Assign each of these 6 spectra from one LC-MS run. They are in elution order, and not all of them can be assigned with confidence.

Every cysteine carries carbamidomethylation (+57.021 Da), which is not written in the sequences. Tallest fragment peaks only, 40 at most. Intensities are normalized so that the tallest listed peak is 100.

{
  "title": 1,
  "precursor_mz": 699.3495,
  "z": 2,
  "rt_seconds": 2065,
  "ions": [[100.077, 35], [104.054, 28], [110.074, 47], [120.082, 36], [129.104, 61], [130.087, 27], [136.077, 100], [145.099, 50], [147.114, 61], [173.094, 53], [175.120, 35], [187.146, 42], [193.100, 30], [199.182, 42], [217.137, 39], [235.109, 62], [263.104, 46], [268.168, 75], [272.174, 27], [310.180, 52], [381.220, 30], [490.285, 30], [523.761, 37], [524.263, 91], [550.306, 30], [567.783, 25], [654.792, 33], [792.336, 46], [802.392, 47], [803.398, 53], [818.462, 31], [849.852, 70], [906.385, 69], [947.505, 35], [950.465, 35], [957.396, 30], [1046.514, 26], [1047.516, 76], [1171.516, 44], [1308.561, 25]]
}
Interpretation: GYTEENTIFAPR (confidence 0.85)
PTMs: none
Calculated mass: 1396.6623 Da
Intensity explained: 18%
Organism: Homo sapiens
Peptide ends: one end was not made by the enzyme
Identified fragments: 175.120 -> y1 | 272.174 -> y2 | 490.285 -> y4 | 818.462 -> y7 | 947.505 -> y8 | 193.100 -> a2 | 120.082 -> immonium F | 136.077 -> immonium Y

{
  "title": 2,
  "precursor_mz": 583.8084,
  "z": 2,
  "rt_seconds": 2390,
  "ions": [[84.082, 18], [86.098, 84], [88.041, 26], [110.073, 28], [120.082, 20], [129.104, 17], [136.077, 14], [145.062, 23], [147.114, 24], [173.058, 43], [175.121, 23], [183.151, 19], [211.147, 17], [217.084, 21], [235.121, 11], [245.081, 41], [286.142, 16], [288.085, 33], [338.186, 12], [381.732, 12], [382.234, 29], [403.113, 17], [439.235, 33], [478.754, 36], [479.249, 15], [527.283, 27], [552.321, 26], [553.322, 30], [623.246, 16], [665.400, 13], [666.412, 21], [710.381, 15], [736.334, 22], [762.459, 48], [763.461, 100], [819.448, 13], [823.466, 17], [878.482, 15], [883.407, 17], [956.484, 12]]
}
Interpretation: DEVLYSIAEK (confidence 0.60)
Identified fragments: 147.114 -> y1 | 710.381 -> y6 | 823.466 -> y7 | 245.081 -> b2 | 129.104 -> y1-H2O | 88.041 -> a1 | 217.084 -> a2 | 84.082 -> immonium K-NH3 | 86.098 -> immonium L/I | 136.077 -> immonium Y

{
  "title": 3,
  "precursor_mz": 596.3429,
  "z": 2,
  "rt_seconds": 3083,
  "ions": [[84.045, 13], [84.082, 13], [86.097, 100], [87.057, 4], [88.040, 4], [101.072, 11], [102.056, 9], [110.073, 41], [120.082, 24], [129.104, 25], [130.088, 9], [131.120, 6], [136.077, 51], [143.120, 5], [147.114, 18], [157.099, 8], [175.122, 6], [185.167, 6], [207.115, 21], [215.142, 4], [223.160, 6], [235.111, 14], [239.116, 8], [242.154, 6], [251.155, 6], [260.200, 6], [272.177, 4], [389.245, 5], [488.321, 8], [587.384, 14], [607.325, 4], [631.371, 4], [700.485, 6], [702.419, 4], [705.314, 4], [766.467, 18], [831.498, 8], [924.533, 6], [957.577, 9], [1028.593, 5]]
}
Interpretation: YAEQLVVELK (confidence 0.99)
PTMs: none
Calculated mass: 1190.6547 Da
Intensity explained: 62%
Organism: Homo sapiens
Peptide ends: one end was not made by the enzyme
Identified fragments: 147.114 -> y1 | 260.200 -> y2 | 389.245 -> y3 | 587.384 -> y5 | 957.577 -> y8 | 235.111 -> b2 | 129.104 -> y1-H2O | 130.088 -> y1-NH3 | 207.115 -> a2 | 242.154 -> int QL | 84.045 -> immonium E-H2O | 84.082 -> immonium K-NH3 | 86.097 -> immonium L/I | 101.072 -> immonium Q | 102.056 -> immonium E | 136.077 -> immonium Y

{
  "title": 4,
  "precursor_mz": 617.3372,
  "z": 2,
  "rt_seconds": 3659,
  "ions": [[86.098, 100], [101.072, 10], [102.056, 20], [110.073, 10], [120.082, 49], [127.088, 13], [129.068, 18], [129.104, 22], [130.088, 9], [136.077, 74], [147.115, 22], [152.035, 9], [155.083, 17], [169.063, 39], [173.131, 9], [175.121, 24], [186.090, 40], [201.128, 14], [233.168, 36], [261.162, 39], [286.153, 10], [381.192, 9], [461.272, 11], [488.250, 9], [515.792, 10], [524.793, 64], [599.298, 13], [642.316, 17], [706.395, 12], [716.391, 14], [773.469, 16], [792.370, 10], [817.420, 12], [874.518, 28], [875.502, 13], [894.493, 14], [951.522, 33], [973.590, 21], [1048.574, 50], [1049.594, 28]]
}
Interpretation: GQPGSTALDLFK (confidence 0.80)
Identified fragments: 147.115 -> y1 | 894.493 -> y8 | 951.522 -> y9 | 1048.574 -> y10 | 524.793 -> y10 2+ | 186.090 -> b2 | 129.104 -> y1-H2O | 130.088 -> y1-NH3 | 515.792 -> y10-H2O 2+ | 169.063 -> b2-NH3 | 127.088 -> int PG-CO | 155.083 -> int PG | 233.168 -> int LF-CO | 261.162 -> int LF | 86.098 -> immonium L/I | 101.072 -> immonium Q | 120.082 -> immonium F

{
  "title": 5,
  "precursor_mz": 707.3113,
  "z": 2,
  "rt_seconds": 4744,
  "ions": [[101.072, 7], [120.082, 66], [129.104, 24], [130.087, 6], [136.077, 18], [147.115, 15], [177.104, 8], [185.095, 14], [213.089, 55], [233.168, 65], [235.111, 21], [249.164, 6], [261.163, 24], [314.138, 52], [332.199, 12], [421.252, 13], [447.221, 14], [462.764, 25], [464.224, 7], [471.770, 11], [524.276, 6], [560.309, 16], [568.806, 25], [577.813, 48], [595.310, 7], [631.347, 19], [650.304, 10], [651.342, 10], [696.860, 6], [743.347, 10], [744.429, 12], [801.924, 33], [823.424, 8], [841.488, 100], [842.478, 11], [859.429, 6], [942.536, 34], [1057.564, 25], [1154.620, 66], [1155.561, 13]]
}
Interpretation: DFNCNIWDAMK (confidence 0.65)
Identified fragments: 147.115 -> y1 | 464.224 -> y4 | 650.304 -> y5 | 129.104 -> y1-H2O | 130.087 -> y1-NH3 | 859.429 -> y7-H2O | 235.111 -> a2 | 120.082 -> immonium F

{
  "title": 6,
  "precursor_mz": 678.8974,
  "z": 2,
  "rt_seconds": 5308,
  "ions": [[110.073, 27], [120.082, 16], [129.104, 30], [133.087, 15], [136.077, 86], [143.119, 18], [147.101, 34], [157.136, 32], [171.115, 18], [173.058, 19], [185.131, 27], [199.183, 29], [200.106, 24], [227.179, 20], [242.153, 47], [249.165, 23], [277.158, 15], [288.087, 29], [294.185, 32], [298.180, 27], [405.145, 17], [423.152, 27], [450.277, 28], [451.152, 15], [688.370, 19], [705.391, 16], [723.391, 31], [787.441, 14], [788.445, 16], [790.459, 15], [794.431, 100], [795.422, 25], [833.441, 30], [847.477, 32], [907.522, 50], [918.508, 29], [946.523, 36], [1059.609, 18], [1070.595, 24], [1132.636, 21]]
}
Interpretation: SPLLLQQISAMR (confidence 0.40)
Identified fragments: 833.441 -> y7 | 946.523 -> y8 | 1059.609 -> y9 | 298.180 -> b3

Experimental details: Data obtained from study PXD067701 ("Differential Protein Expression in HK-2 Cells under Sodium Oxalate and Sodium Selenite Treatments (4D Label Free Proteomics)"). Biological source: Homo sapiens. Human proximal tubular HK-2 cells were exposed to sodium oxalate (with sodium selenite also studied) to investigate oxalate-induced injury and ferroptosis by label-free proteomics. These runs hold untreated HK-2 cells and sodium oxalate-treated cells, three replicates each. Sample details: strain: HK-2; material: cells. Protein cleavage by trypsin. The instrument in this experiment was Q Exactive; ions were fragmented by HCD.